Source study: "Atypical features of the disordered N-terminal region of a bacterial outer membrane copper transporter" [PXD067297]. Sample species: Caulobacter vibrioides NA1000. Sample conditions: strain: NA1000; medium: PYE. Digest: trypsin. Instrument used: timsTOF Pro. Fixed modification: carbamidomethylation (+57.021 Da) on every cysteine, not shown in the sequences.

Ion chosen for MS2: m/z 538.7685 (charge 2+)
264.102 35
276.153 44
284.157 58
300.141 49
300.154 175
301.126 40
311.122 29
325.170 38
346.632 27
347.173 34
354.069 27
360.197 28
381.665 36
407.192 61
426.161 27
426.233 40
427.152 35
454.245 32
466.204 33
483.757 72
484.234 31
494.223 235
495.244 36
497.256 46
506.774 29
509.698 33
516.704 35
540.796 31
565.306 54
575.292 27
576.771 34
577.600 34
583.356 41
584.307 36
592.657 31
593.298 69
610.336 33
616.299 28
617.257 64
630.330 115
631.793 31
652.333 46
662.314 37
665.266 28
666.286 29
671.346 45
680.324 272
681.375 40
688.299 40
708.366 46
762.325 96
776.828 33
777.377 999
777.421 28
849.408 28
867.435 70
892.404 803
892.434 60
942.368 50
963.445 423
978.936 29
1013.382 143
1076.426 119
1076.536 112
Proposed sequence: LADPSVSMKE (99%)
Mods: none | Theoretical neutral mass: 1075.5220 Da | Precursor error: +0.5 ppm | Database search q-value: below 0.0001 | Species: Caulobacter vibrioides | Measured neutral mass: 1075.522 Da | Order not fixed by the main ion series: K9-E10
Labelled peaks: 276.153 -> y2, 284.157 -> internal PSV, 300.154 -> b3, 347.173 -> internal SMK, 407.192 -> y3, 484.234 -> b5, 494.223 -> y4, 575.292 -> y5-H2O, 593.298 -> y5, 652.333 -> b7-H2O, 662.314 -> y6-H2O, 680.324 -> y6, 777.377 -> y7, 892.404 -> y8, 963.445 -> y9